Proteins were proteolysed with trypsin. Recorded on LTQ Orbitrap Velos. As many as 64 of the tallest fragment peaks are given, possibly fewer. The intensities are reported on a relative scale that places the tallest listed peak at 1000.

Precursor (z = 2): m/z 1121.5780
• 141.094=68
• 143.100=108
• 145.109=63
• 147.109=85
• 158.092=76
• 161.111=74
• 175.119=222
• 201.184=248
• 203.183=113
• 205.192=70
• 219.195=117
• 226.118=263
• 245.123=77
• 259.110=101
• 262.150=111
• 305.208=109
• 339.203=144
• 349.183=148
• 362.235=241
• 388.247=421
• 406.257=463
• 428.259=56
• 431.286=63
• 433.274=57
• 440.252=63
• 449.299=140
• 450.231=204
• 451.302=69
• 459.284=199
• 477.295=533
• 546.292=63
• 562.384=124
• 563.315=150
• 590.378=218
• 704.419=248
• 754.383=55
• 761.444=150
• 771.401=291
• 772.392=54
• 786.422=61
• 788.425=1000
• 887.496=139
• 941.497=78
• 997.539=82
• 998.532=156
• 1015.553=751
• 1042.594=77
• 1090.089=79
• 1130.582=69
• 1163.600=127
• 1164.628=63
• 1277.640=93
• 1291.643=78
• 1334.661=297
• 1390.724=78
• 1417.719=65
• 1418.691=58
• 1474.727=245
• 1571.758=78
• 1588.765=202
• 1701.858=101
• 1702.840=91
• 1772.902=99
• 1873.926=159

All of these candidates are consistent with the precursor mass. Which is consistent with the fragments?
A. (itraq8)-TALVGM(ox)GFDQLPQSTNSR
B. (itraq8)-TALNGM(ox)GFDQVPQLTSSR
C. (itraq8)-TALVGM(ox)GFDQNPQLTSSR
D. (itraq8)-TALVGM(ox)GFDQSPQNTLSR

Answer: B
A count of matched b and y ions gives 5 for A, 16 for B, 9 for C and 5 for D.

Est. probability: 99%
Ions assigned:
175.119	y1
262.150	y2
349.183	y3
450.231	y4
563.315	y5
788.425	y7
887.496	y8
1015.553	y9
1130.582	y10
1277.640	y11
1334.661	y12
406.257	b1
477.295	b2
590.378	b3
704.419	b4
761.444	b5
158.092	y1-NH3
245.123	y2-NH3
546.292	y5-NH3
771.401	y7-NH3
997.539	y9-H2O
998.532	y9-NH3
1474.727	y14-CH4SO
1588.765	y15-CH4SO
1701.858	y16-CH4SO
459.284	b2-H2O
1163.600	b9-CH4SO
1390.724	b11-CH4SO
449.299	a2
562.384	a3
226.118	internal-PQ
339.203	internal-PQL
440.252	internal-PQLT